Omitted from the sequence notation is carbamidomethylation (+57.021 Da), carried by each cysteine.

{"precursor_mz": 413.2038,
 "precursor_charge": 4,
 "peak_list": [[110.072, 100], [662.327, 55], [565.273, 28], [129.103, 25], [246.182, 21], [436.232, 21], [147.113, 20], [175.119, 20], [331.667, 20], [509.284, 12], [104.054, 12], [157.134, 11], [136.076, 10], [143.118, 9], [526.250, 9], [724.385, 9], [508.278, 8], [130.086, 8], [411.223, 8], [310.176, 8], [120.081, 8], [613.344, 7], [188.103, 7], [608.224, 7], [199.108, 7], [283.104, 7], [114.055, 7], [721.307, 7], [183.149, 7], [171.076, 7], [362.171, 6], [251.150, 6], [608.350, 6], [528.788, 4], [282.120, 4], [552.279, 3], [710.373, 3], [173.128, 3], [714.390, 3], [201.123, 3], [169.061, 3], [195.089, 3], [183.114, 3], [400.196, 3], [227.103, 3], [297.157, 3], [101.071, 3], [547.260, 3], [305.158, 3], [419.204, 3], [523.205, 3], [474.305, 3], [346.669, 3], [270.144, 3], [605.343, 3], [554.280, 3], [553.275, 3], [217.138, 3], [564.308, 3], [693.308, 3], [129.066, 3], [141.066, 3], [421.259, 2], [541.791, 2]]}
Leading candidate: QGNMHGILHPENFR (confidence 0.90)
Monoisotopic mass: 1648.7892 Da | Mass error: -1.9 ppm | Share of listed intensity explained: 56% | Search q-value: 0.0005 | From protein: Phosphotransferase (emp-1, V5IP98) | Location: 481-494 | Stretches of unproven order: Q1-H5, G6-L8, N12-F13
Peak identities:
immonium H: 110.072
y5: 662.327
y4: 565.273
y3: 436.232
y1: 175.119
y5²⁺: 331.667
immonium M: 104.054
immonium F: 120.081
b6-NH3: 608.224
int PE-CO: 199.108
b3-NH3: 283.104
b7-NH3: 721.307
int LH: 251.150
b3-H2O: 282.120
b2-NH3: 169.061
int HG: 195.089
y6²⁺: 400.196
int PE: 227.103
a1: 101.071
y4-H2O: 547.260
y2-NH3: 305.158
y3-NH3: 419.204
int HGIL: 421.259
y9²⁺: 541.791

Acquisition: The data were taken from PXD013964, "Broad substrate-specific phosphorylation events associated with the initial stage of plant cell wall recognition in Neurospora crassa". The sample was obtained from Neurospora crassa. Sample details: strain: FGSC 2489; genotype: wild type; medium: Vogel's salts, pre-grown on 2% sucrose; treatment: D-xylose; dose: 2 mM; time: 2 minute. Proteolysis was carried out with trypsin. Analysis was carried out on Q Exactive.